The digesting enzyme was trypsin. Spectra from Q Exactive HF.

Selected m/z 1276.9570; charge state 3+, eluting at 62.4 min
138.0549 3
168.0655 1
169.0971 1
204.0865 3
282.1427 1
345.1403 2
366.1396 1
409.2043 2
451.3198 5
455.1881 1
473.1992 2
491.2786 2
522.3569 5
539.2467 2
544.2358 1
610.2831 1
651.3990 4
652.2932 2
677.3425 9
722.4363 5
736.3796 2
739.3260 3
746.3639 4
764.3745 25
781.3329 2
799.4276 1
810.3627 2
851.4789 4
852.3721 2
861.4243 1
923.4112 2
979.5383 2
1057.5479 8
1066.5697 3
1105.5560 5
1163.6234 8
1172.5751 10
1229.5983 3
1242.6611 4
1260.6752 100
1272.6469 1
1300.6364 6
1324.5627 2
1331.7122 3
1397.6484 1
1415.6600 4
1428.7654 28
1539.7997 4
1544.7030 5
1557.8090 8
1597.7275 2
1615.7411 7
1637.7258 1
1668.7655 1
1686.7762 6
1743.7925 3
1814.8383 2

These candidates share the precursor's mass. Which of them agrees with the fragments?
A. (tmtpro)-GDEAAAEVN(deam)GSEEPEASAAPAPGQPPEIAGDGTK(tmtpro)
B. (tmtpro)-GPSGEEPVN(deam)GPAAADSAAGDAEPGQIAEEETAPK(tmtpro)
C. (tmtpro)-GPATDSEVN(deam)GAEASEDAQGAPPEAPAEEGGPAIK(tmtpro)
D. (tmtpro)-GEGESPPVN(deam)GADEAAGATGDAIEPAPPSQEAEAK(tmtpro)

D: (tmtpro)-GEGESPPVN(deam)GADEAAGATGDAIEPAPPSQEAEAK(tmtpro).

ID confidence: confident, 99%
Ion assignments:
169.0971	PA internal
282.1427	SPP internal
345.1403	SQE internal
451.3198	y1
491.2786	b2
522.3569	y2
539.2467	PPSQE internal
610.2831	PPSQEA internal
651.3990	y3
677.3425	b4
722.4363	y4
736.3796	a5
746.3639	b5-H2O
764.3745	b5
851.4789	y5
861.4243	b6
979.5383	y6
1057.5479	b8
1066.5697	y7
1163.6234	y8
1172.5751	b9
1229.5983	b10
1242.6611	y9-H2O
1260.6752	y9
1272.6469	a11
1300.6364	b11
1331.7122	y10
1397.6484	b12-H2O
1415.6600	b12
1428.7654	y11
1539.7997	y12-H2O
1544.7030	b13
1557.8090	y12
1597.7275	b14-H2O
1615.7411	b14
1668.7655	b15-H2O
1686.7762	b15
1743.7925	b16
1814.8383	b17